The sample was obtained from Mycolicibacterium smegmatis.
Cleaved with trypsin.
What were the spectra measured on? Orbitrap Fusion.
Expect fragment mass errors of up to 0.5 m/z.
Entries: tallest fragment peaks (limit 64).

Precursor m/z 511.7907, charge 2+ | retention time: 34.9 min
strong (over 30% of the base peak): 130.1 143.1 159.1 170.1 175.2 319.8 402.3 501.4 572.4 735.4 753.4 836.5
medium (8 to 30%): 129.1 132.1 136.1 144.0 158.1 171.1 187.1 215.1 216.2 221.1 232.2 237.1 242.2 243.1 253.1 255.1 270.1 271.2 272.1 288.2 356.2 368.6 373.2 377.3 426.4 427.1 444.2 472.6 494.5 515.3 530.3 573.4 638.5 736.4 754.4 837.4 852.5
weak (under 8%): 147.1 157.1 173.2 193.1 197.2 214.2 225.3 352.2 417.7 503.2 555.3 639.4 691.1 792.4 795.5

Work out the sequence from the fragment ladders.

Since the precursor at m/z 511.7907 has charge 2+, its neutral mass is 1021.567 Da.

y ladder (C-terminus first), start = water + proton (19.018):
y1 175.2: +156.2 = R
y2 288.2: +113.0 = L/I
y(n) 402.3: +114.1 = tentatively N, or G + G
y(n) 501.4: +99.1 = V
y(n) 638.5: +137.1 = H
y(n) 753.4: +114.9 = D
y(n) 852.5: +99.1 = V
From the final y ion to the full peptide (MH+): 170.1 = a mass that would fit A + V, or G + L/I

Sequence with mass gaps: [170.1]VDHV[114.1]LR. L = Leu or Ile.

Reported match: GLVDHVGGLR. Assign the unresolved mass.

Gap 170.1 -> GL (170.106)
Gap 114.1 -> GG (114.043)
Total: 1021.567 Da calculated, 1021.567 Da from the precursor.

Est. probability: 0.99
Fragment ions:
a2+: 143.1
y1-H2O+: 157.1
y1-NH3+: 158.1
y1+: 175.2
a3+: 242.2
y2+: 288.2
y6++: 319.8
y7++: 377.3
y4+: 402.3
y5+: 501.4
y6+: 638.5
y6+ iso1: 639.4
b8+: 735.4
y7+: 753.4
y7+ iso1: 754.4
y8+: 852.5